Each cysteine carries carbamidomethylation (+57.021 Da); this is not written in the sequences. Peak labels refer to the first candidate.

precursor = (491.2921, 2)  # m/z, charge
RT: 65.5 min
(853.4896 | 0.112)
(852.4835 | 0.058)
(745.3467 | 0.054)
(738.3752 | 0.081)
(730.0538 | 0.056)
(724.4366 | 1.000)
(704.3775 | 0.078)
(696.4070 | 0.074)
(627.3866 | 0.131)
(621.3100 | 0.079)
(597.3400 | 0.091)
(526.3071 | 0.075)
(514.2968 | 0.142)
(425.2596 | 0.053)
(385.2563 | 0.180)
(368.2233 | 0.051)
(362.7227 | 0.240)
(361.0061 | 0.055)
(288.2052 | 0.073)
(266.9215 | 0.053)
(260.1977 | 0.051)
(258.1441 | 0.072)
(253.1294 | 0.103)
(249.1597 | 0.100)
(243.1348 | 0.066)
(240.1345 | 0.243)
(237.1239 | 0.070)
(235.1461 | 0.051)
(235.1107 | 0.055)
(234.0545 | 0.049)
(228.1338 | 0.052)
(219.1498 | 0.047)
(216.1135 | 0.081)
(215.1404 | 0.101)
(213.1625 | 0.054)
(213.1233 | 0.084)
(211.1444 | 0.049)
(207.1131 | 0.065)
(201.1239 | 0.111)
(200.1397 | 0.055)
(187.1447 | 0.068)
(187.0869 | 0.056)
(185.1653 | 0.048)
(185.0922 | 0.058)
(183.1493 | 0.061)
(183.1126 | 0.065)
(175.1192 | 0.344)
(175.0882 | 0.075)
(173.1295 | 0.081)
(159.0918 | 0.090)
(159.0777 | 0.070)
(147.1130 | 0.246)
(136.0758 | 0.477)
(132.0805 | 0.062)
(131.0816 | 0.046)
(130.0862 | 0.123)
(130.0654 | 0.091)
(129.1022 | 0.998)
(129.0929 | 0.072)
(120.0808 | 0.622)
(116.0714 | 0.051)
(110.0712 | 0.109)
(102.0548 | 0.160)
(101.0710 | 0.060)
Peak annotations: y1 +R (175.1192), y2 +L (288.2052), y3 +P (385.2563), y4 +E (514.2968), y5 +L (627.3866), y6 +P (724.4366), y6 2+ (362.7227), y7 +E (853.4896), b2 +KE (258.1441), y3-NH3 (368.2233), b2-H2O (240.1345), immonium E (102.0548)
Proposed peptide: KEPLEPLR
Certainty: 99%
Chemical formula: C44H76N12O13 | Calculated monoisotopic mass: 980.5655 Da | Precursor mass error: +4.2 ppm | Cleavages seen: 7 of 7 | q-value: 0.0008 | Measured neutral mass: 980.570 Da | Order taken from the database: none

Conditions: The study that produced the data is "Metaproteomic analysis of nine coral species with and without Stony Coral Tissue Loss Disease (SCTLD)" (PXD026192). Recorded for this sample: organism: Diploria labyrinthiformis; material: coral nubbin (tissue with skeleton). enzyme=trypsin. The mass spectrometer was Orbitrap Fusion Lumos.